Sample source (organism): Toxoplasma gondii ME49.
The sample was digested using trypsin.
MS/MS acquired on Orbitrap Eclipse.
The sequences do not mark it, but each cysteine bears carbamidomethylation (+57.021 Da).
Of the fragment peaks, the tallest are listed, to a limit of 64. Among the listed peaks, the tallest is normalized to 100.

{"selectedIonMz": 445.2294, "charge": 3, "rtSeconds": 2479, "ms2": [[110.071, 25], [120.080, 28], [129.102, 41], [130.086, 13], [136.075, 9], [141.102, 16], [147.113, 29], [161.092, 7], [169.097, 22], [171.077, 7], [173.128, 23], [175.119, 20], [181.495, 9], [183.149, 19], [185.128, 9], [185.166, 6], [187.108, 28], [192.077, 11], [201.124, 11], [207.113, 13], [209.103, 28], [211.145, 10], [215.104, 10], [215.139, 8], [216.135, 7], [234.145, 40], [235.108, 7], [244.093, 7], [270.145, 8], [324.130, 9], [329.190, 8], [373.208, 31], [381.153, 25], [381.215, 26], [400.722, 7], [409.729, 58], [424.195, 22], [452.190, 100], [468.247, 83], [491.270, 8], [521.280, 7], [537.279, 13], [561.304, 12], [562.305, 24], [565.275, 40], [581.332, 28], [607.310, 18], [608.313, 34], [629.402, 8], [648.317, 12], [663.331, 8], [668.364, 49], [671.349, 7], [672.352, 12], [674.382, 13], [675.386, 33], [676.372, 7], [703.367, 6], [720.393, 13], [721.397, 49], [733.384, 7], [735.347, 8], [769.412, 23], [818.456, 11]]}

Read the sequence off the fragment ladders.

From precursor m/z 445.2294 and charge 3+, the neutral mass comes to 1332.666 Da.

y series, read from the C-terminus, beginning at water plus a proton (19.018):
y1 147.113: +128.095 = K
y2 234.145: +87.032 = S
y3 381.215: +147.070 = F
y4 468.247: +87.032 = S
y5 581.332: +113.085 = L/I
y6 668.364: +87.032 = S
y7 769.412: +101.048 = T
Last y -> MH+ (whole peptide): 564.26 = residues left unassigned

b series | from N-terminus | start H+ (1.007):
b2 209.103: +208.096 = a mass that would fit A + H
b3 324.130: +115.027 = D
b4 381.153: +57.023 = G
b5 452.190: +71.037 = A
b6 565.275: +113.085 = L/I

These steps get as far as [208.096]DGALTSLSFSK, leaving the gaps open. Each L may be isoleucine.

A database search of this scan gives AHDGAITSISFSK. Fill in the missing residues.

208.096 Da is AH, whose residues add up to 208.096.
The whole peptide comes to 1332.667 Da, against 1332.666 measured.

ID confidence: 0.99
Assignments:
452.190 → b(5)
468.247 → y(4)
668.364 → y(6)
129.102 → y(1)-H2O
565.275 → b(6)
234.145 → y(2)
373.208 → internal AITS
147.113 → y(1)
581.332 → y(5)
209.103 → b(2)
120.080 → immonium F
381.215 → y(3)
381.153 → b(4)
110.071 → immonium H
769.412 → y(7)
173.128 → internal SI-CO
424.195 → a(5)
207.113 → internal SF-CO
537.279 → a(6)
130.086 → y(1)-NH3
648.317 → b(7)-H2O
201.124 → internal SI
185.128 → internal AI
324.130 → b(3)
735.347 → b(8)-H2O
215.139 → internal IT
216.135 → y(2)-H2O
235.108 → internal SF
244.093 → internal DGA